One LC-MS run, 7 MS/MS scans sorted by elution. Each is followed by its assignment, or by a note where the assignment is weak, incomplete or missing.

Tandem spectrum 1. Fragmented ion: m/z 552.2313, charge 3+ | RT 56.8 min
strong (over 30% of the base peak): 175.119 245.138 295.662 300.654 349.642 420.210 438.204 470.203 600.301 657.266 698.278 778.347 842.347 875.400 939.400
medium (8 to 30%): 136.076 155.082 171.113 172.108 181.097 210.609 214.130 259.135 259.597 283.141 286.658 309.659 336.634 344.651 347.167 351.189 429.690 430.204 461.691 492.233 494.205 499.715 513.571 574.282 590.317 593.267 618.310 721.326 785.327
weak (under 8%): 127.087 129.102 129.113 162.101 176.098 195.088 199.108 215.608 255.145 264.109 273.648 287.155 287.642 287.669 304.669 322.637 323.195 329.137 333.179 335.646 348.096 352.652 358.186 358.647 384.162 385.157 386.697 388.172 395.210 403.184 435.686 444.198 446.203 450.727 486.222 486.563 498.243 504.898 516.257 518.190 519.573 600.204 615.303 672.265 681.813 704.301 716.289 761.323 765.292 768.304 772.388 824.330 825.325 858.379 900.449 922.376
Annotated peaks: 349.64 = b6-H2O++, 470.20 = y8++, 420.21 = b4-H3PO4, 875.40 = y8-CH4SO, 939.40 = y8, 698.28 = b6-H2O, 175.12 = y1, 842.35 = y7, 778.35 = y7-CH4SO, 438.20 = y8-CH4SO++, 657.27 = y5, 593.27 = y5-CH4SO, 618.31 = b6-H3PO4, 351.19 = b3, 309.66 = b6-H3PO4++, 283.14 = PGQ internal, 347.17 = y3, 430.20 = y4-CH4SO, 155.08 = PG internal, 494.21 = y4, 210.61 = b4-H3PO4++, 259.14 = b5-H3PO4++, 785.33 = y6, 461.69 = y8-NH3++, 171.11 = PT-CO internal, 721.33 = y6-CH4SO, 259.60 = b4++, 136.08 = immonium Y, 214.13 = b2, 499.72 = b9++, 181.10 = PT-H2O internal, 519.57 = parent-H3PO4+++, 450.73 = b9-H3PO4++, 195.09 = GH internal, 127.09 = PG-CO internal, 358.19 = b7-H3PO4++, 384.16 = y6-H2O++, 329.14 = y5++, 435.69 = b8++, 176.10 = b3++, 772.39 = b8-H3PO4, 323.20 = a3, 358.65 = b6++, 386.70 = b8-H3PO4++, 768.30 = y6-NH3, 922.38 = y8-NH3, 900.45 = b9-H3PO4, 199.11 = PT internal, 333.18 = b3-H2O, 825.33 = y7-NH3, 716.29 = b6, 518.19 = b4, 446.20 = PGQY internal, 129.11 = a1, 824.33 = y7-H2O
Putative IDs:
1) RGHS[Phospho]PTPGQYM[Oxidation]GDR 0.99
Modifications: phosphorylation on S4 and oxidation on M11

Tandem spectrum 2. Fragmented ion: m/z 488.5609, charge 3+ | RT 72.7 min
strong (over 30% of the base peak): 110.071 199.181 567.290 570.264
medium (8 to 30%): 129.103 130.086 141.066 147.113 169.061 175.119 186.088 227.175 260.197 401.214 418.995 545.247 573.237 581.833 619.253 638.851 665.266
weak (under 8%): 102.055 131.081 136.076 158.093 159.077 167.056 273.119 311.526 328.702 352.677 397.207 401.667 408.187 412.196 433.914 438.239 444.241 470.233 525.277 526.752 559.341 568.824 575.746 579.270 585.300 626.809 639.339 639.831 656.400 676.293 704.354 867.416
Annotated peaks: 199.18 = a2, 567.29 = y5-H3PO4, 110.07 = immonium H, 570.26 = y10-H3PO4++, 401.21 = y3, 619.25 = y10++, 175.12 = y1, 141.07 = SA-H2O internal, 227.18 = b2, 186.09 = AN internal, 665.27 = y5, 626.81 = y11-H3PO4++, 401.67 = y6++, 526.75 = y9-H3PO4++, 131.08 = SA-CO internal, 158.09 = y1-NH3, 273.12 = SAN internal, 352.68 = y6-H3PO4++, 159.08 = SA internal, 867.42 = y7-H3PO4, 704.35 = y6-H3PO4, 470.23 = y4-H3PO4, 136.08 = immonium Y, 102.06 = immonium E
Putative IDs:
1) LLSANYHPS[Phospho]PER 0.99
Modifications: phosphorylation on S9

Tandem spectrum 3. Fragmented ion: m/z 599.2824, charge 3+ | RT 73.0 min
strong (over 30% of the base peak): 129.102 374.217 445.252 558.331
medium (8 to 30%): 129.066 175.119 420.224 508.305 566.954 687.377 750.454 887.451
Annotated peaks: 445.25 = y4, 558.33 = y5, 374.22 = y3, 887.45 = y8, 687.38 = y6, 175.12 = y1
Putative IDs:
1) DDKNRLS[Phospho]AEEIAAQR 0.90
Modifications: phosphorylation on S7

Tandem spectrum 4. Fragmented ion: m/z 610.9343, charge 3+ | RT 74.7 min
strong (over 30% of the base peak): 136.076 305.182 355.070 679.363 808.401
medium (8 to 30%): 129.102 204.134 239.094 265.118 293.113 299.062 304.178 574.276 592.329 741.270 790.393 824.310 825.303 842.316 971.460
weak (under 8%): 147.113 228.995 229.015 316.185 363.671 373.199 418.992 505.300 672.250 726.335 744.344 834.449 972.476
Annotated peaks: 136.08 = immonium Y, 679.36 = y7, 808.40 = y8, 305.18 = y3, 129.10 = y1-H2O, 592.33 = y6, 304.18 = b2, 971.46 = y9, 842.32 = b7-H2O, 741.27 = b6-H2O, 790.39 = y8-H2O, 574.28 = b5-H3PO4, 293.11 = YE internal, 265.12 = TY internal, 204.13 = y2, 373.20 = b3-H3PO4, 672.25 = b5, 147.11 = y1, 505.30 = y5
Putative IDs:
1) RFS[Phospho]SNSTYESSSLTGK 0.80
2) RFSS[Phospho]NSTYESSSLTGK 0.20

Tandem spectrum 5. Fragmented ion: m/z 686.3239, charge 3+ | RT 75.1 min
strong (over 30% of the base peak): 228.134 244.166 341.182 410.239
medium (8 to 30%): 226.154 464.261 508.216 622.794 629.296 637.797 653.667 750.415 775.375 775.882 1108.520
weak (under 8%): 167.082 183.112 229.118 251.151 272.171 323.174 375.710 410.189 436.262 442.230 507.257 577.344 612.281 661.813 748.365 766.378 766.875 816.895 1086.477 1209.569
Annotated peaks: 410.24 = y4-H3PO4, 341.18 = PKD internal, 244.17 = y2, 228.13 = b2, 508.22 = y4, 226.15 = y2-H2O, 775.88 = b14++ 13C, 464.26 = b4, 775.38 = b14++, 653.67 = parent-H3PO4+++, 750.42 = y7-H3PO4, 1108.52 = b10, 577.34 = b5, 816.90 = y15-H3PO4++, 436.26 = a4, 748.37 = y14-H3PO4++, 766.88 = b14-H2O++ 13C, 766.38 = b14-H2O++, 442.23 = DTPK internal, 1209.57 = b11, 375.71 = y7-H3PO4++, 251.15 = HL internal
Putative IDs:
1) LNVHLEEASDTPKDPS[Phospho]PK 0.90
Modifications: phosphorylation on S16

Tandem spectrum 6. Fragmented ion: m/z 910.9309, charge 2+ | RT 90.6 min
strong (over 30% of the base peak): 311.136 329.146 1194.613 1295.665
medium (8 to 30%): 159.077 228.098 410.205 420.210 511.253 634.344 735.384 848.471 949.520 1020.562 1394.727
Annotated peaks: 1295.67 = y13, 329.15 = b4-H3PO4, 1194.61 = y12, 949.52 = y9, 735.38 = y7, 159.08 = b2, 848.47 = y8, 1020.56 = y10, 634.34 = y6, 420.21 = y4, 1394.73 = y14, 228.10 = b3-H3PO4
Putative IDs:
1) SAS[Phospho]TVTSSATITTLDSAK 0.90
Modifications: phosphorylation on S3

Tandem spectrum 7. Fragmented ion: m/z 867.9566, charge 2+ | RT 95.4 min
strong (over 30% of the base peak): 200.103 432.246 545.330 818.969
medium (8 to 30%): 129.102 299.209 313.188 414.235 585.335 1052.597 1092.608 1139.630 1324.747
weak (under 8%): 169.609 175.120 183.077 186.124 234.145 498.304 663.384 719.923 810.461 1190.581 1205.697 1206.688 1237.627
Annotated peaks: 432.25 = y4, 200.10 = b2, 818.97 = parent-H3PO4++, 545.33 = y5, 1052.60 = y10-H3PO4, 129.10 = y1-H2O, 585.34 = b6, 1092.61 = b11-H3PO4, 1139.63 = y11-H3PO4, 414.24 = y4-H2O, 1324.75 = y13-H3PO4, 299.21 = IGK internal, 313.19 = b3, 234.15 = y2, 186.12 = GK internal, 498.30 = b5, 1205.70 = b12-H3PO4, 1190.58 = b11, 183.08 = b2-NH3
Putative IDs:
1) AQIGKSPS[Phospho]LLDIPTSK 0.85
Modifications: phosphorylation on S8

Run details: Material from Caenorhabditis elegans was analysed. Sample details: material: whole animals, neuronal proteins labelled by TurboID; genotype: pan-neuronal pkc-1(A160E) gain of function; pan-neuronal TurboID; time: young adult; extract: streptavidin-enriched proteins, phosphopeptides. The proteins underwent trypsin digestion. Precursors were fragmented using HCD; instrument: Q Exactive HF.